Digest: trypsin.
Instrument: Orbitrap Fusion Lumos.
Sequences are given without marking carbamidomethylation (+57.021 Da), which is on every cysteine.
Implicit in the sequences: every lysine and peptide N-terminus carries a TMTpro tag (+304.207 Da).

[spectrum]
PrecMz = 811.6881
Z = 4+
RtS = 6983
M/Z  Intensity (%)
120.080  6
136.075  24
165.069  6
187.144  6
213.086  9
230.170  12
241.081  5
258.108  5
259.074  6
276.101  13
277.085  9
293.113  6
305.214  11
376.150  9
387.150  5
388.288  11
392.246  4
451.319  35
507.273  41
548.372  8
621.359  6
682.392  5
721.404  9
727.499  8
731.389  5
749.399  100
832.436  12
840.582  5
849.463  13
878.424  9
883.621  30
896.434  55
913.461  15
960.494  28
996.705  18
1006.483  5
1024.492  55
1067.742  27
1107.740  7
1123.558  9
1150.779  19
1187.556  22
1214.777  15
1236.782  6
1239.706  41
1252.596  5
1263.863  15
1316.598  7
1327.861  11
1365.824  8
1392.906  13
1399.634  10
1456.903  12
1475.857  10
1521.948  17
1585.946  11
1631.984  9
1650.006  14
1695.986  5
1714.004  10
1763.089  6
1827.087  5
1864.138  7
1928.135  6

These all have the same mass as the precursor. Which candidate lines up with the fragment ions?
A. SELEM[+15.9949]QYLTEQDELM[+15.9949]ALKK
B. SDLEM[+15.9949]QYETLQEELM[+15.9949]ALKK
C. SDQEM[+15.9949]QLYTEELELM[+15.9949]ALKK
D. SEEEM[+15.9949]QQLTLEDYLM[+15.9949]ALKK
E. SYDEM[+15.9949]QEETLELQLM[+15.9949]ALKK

B, that is, SDLEM[+15.9949]QYETLQEELM[+15.9949]ALKK. The b and y ion matches total 8 for A, 18 for B, 9 for C, 7 for D and 7 for E.

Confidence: 0.99
Fragment assignments:
* 136.08 = immonium Y
* 258.11 = internal QE
* 259.07 = internal EM[+15.9949]-H2O
* 276.10 = internal M[+15.9949]Q
* 277.09 = internal EM[+15.9949]
* 293.11 = internal YE
* 305.21 = tag ion
* 387.15 = internal QEE
* 392.25 = b1
* 451.32 = y1
* 507.27 = b2
* 721.40 = a4
* 731.39 = b4-H2O
* 749.40 = b4
* 832.44 = b5-CH4SO
* 878.42 = b5-H2O
* 883.62 = y2
* 896.43 = b5
* 960.49 = b6-CH4SO
* 996.71 = y3
* 1006.48 = b6-H2O
* 1024.49 = b6
* 1067.74 = y4
* 1123.56 = b7-CH4SO
* 1150.78 = y5-CH4SO
* 1187.56 = b7
* 1214.78 = y5
* 1252.60 = b8-CH4SO
* 1263.86 = y6-CH4SO
* 1316.60 = b8
* 1327.86 = y6
* 1392.91 = y7-CH4SO
* 1399.63 = b9-H2O
* 1456.90 = y7
* 1521.95 = y8-CH4SO
* 1585.95 = y8
* 1650.01 = y9-CH4SO
* 1695.99 = y9-H2O
* 1714.00 = y9
* 1763.09 = y10-CH4SO
* 1827.09 = y10
* 1864.14 = y11-CH4SO
* 1928.14 = y11